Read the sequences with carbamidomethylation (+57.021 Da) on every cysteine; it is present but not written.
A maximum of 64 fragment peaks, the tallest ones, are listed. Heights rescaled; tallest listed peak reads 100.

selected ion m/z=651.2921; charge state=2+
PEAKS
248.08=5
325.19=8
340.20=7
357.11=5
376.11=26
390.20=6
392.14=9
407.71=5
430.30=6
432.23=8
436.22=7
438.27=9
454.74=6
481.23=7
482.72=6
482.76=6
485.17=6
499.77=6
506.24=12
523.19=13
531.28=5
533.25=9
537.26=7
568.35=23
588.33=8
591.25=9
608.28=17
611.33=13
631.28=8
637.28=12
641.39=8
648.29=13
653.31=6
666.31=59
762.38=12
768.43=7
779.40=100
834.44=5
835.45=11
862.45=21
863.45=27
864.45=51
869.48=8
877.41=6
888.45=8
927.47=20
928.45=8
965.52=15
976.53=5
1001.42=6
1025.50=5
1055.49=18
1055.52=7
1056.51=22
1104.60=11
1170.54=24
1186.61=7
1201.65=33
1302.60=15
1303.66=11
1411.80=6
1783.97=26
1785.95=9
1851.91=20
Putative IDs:
1. MN[Deamidated]EFLENFEK (99%)
Elemental formula: C58H84N12O20S
Calculated mass: 1300.5646 Da
Precursor error: +3.9 ppm
Matched intensity: 32%
Bonds covered: 6 of 9
Taxon: Homo sapiens
What each peak is: 376.11 (b3); 390.20 (y6++); 454.74 (y7-H2O++); 523.19 (b4); 537.26 (y4); 648.29 (y5-H2O); 666.31 (y5); 762.38 (y6-NH3); 779.40 (y6); 1055.49 (y8); 1170.54 (y9)

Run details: Sample source (organism): Homo sapiens. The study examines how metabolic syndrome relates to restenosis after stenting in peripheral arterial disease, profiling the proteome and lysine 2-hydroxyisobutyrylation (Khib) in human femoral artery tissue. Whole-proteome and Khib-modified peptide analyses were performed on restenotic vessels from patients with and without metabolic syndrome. Protease: trypsin. Analysis was carried out on timsTOF Pro. Fragment m/z values are singly charged equivalents where a charge could be assigned, and as recorded otherwise.